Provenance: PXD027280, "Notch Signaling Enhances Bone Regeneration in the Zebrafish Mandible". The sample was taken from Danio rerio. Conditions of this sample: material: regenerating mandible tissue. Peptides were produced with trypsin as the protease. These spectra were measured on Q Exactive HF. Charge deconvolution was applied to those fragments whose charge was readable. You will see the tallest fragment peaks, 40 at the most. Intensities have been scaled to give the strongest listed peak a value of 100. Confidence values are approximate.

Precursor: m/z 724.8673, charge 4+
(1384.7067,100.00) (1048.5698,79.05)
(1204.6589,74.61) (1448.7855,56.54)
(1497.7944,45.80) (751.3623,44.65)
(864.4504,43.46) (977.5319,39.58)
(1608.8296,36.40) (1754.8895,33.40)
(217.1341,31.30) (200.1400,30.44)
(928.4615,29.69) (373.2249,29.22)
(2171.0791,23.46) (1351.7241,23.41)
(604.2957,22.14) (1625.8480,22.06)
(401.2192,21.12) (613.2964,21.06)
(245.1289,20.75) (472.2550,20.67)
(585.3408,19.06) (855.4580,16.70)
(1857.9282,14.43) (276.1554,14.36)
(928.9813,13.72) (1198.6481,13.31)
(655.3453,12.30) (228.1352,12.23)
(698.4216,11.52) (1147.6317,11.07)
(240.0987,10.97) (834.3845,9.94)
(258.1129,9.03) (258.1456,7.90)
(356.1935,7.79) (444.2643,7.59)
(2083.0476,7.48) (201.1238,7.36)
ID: NLQQEISDLTEQLGETGK[Carbamidomethyl]SIHELEK
Confidence: 0.40
Alternative assignments: NLQQEISDLTEQIGETGK[Carbamidomethyl]SIHELEK - 0.30
Leucine and isoleucine cannot be told apart here.
Annotation, taking the likeliest candidate:
mz,ion
200.1400,a(2)
201.1238,IS internal
228.1352,b(2)
258.1456,y(2)-H2O
276.1554,y(2)
356.1935,b(3)
613.2964,b(5)
655.3453,y(5)
855.4580,y(7)
928.4615,y(16)++
1198.6481,y(10)
1384.7067,y(12)
1497.7944,y(13)
1608.8296,y(14)-NH3
1625.8480,y(14)
1754.8895,y(15)
2171.0791,y(19)